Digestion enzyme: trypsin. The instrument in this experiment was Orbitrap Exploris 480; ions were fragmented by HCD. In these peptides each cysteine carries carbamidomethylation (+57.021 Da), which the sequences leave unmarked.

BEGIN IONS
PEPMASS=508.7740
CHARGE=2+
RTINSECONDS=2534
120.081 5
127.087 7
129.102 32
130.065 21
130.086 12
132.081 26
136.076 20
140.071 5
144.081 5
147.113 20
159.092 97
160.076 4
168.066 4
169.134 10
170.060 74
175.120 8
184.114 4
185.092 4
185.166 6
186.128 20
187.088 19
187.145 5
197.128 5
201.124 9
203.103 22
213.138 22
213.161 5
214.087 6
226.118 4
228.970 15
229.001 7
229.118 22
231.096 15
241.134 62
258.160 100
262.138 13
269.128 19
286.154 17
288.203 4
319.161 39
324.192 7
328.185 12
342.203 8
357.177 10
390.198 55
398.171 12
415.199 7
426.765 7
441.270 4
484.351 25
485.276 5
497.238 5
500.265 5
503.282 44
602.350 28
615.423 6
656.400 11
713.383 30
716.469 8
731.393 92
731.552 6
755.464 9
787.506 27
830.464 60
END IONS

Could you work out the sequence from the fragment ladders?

Neutral mass 1015.533 Da (precursor m/z 508.7740, 2+).

y ladder, starting at 19.018 for water plus a proton, read from the C-terminus:
y1 147.113: +128.095 = K
y2 262.138: +115.025 = D
y3 319.161: +57.023 = G
y4 390.198: +71.037 = A
y5 503.282: +113.084 = L/I
y6 602.350: +99.068 = V
y7 731.393: +129.043 = E
y8 830.464: +99.071 = V
Step from the last y ion to MH+: 186.08 = W

Series: b; read from: N-terminus; start: a proton (1.007):
b2 286.154: +285.147 = a gap that may be E + R, or V + W (this step gives no order)
b3 415.199: +129.045 = E

Calculated mass 1015.534 Da; matched peptide WVEVLAGDK. The ladders do not distinguish L from I.

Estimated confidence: high
Annotation: 129.102 = y1-H2O | 130.086 = y1-NH3 | 147.113 = y1 | 159.092 = imm W | 185.166 = int(VL-CO) | 187.088 = y4-NH3^2 | 201.124 = int(VE-CO) | 213.161 = int(VL) | 229.118 = int(VE) | 258.160 = a2 | 262.138 = y2 | 286.154 = b2 | 319.161 = y3 | 324.192 = int(EVL-H2O) | 328.185 = int(VEV) | 342.203 = int(EVL) | 357.177 = int(LAGD) | 390.198 = y4 | 415.199 = b3 | 441.270 = int(VEVL) | 485.276 = y5-H2O | 500.265 = p-NH3^2 | 503.282 = y5 | 602.350 = y6 | 713.383 = y7-H2O | 731.393 = y7 | 830.464 = y8